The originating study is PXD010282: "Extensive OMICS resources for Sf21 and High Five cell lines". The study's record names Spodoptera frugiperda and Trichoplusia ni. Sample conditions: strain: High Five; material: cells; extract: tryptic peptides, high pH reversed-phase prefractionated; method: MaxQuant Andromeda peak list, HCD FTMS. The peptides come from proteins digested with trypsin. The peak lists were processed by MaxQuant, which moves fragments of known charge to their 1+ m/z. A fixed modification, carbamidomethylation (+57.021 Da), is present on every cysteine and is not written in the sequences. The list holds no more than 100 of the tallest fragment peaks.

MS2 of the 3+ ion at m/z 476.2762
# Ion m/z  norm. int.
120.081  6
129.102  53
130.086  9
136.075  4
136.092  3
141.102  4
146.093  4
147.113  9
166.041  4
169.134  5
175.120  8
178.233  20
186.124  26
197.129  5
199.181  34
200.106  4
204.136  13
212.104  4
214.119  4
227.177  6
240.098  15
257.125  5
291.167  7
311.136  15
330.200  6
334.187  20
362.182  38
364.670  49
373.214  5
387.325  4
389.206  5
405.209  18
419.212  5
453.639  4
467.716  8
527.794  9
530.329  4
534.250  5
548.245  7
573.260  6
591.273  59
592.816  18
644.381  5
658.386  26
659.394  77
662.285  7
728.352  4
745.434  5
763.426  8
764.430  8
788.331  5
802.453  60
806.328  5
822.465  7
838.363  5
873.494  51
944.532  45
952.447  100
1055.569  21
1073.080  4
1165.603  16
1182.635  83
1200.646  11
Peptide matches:
* LIQQAAGTNNLKR: 99%
PTMs: none | Molecular formula: C60H107N21O19 | Precursor mass error: +1.1 ppm | Cleavages seen: 7 of 12 | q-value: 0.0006 | Observed mass: 1425.807 Da
Fragment matches:
  175.120 y1
  199.181 a2
  200.106 AAG internal
  227.177 b2
  373.214 y6^2
  527.794 y10-H2O^2
  644.381 y5
  745.434 y6
  802.453 y7
  873.494 y8
  944.532 y9
  1055.569 y10-NH3
  1182.635 y11-H2O
  1200.646 y11